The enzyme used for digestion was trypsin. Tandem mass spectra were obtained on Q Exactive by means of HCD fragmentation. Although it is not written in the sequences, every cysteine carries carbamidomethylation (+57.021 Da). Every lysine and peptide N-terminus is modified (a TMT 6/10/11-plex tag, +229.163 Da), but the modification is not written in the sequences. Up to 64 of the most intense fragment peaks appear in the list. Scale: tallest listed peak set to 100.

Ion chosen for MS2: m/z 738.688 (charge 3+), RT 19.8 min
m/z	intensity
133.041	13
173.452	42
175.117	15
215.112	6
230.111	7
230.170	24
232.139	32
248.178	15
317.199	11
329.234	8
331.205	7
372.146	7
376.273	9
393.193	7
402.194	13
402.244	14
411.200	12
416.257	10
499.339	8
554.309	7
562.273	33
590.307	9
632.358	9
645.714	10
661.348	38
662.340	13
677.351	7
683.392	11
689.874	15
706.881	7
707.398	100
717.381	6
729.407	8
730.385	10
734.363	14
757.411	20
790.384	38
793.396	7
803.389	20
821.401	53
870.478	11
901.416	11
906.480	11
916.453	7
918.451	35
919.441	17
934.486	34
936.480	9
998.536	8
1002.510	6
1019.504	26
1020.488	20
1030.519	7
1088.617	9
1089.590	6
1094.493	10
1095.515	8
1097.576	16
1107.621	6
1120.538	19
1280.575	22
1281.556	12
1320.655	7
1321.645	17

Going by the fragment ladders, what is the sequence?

The precursor ion (m/z 738.688, charge 3+) has a neutral mass of 2213.042 Da.

y ladder (C-terminus first), start = water + proton (19.018):
y1 175.117: +156.099 = R
y2 232.139: +57.022 = G
y3 331.205: +99.066 = V
y4 402.244: +71.039 = A
y5 562.273: +160.029 = C(+57.02)
y6 661.348: +99.075 = V
y7 790.384: +129.036 = E
y8 918.451: +128.067 = Q
y9 1019.504: +101.053 = T
y10 1120.538: +101.034 = T
y11 1280.575: +160.037 = C(+57.02)
The whole peptide (MH+) lies 933.47 above the last y ion, matching residues not identified by this step

b ladder, starting at 1.007 for a proton, read from the N-terminus:
b1 329.234: +328.227 = V with the terminal +229.16
b 590.307: +261.073 = a gap, perhaps C(+57.02) + T, or M(+15.99) + N
b 677.351: +87.044 = S
b 734.363: +57.012 = G
b 821.401: +87.038 = S
b 934.486: +113.085 = L/I

From these steps alone: V[261.073 Da]SGSLCTTQEVCAVGR. I and L are not distinguished.

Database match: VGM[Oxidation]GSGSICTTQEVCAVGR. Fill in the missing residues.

GM[Oxidation]G accounts for the 261.073 gap (calc. 261.078).
Whole peptide: calculated 2213.044 Da, measured 2213.042.

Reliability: near certain
Peak identities: 821.401: b7, 790.384: y7, 661.348: y6, 918.451: y8, 934.486: b8, 562.273: y5, 232.139: y2, 1019.504: y9, 230.170: intact tag, 1280.575: y11, 803.389: b7-H2O, 1120.538: y10, 175.117: y1, 402.244: y4, 734.363: b6, 133.041: imm. C(cam), 901.416: y8-NH3, 590.307: b4, 329.234: b1, 230.111: TQ internal, 331.205: y3, 677.351: b5, 1030.519: b9-CH4SO, 215.112: y2-NH3